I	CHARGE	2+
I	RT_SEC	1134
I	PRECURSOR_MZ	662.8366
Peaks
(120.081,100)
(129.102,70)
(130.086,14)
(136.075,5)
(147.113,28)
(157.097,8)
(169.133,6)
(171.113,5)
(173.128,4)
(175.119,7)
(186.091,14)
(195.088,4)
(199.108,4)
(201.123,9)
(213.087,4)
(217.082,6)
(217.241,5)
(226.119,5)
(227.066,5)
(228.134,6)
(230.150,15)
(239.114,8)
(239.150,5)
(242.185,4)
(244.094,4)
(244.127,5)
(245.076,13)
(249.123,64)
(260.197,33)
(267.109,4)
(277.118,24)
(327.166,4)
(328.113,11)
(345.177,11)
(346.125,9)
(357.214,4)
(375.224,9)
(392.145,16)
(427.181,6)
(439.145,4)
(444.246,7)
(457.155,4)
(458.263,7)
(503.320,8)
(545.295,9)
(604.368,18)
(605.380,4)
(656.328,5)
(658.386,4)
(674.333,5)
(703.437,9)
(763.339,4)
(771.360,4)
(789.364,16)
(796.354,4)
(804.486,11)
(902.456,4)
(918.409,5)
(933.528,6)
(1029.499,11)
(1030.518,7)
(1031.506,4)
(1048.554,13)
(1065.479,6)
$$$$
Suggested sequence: FEDETVTKDIK
Reliability: 99%
Could also be: -
Mods: none
Chemical formula: C58H93N13O22
Monoisotopic mass: 1323.6558 Da
Precursor error: +2.1 ppm
Explained intensity: 73%
Bonds covered: 9 of 10
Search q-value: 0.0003
Source protein: non-chaperonin molecular chaperone ATPase (AA0117_g8627, A0A177DPM7)
Measured neutral mass: 1323.659 Da
Residues whose order the peaks leave open: F1-E2
Peak labels: immonium F (120.081), y(1)-H2O (129.102), a(2) (249.123), y(2) (260.197), y(1) (147.113), b(2) (277.118), y(5) (604.368), b(3) (392.145), internal-TK (230.150), y(1)-NH3 (130.086), internal-ED (245.076), y(9) (1048.554), y(7) (804.486), internal-DET-H2O (328.113), internal-TKD (345.177), internal-TV (201.123), internal-DET (346.125), y(6) (703.437), y(3) (375.224), y(4) (503.320), y(8)-H2O^2 (458.263), internal-VTKD (444.246), b(9) (1065.479), y(8) (933.528), internal-ED-CO (217.082), internal-ED-H2O (227.066), y(2)-H2O (242.185), y(3)-H2O (357.214), internal-TV-CO (173.128), internal-TKD-H2O (327.166)

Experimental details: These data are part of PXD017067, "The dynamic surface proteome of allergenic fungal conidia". Sample conditions: organism: Alternaria alternata; material: resting conidia. Peptides were produced with trypsin as the protease. Spectrometer: Q Exactive.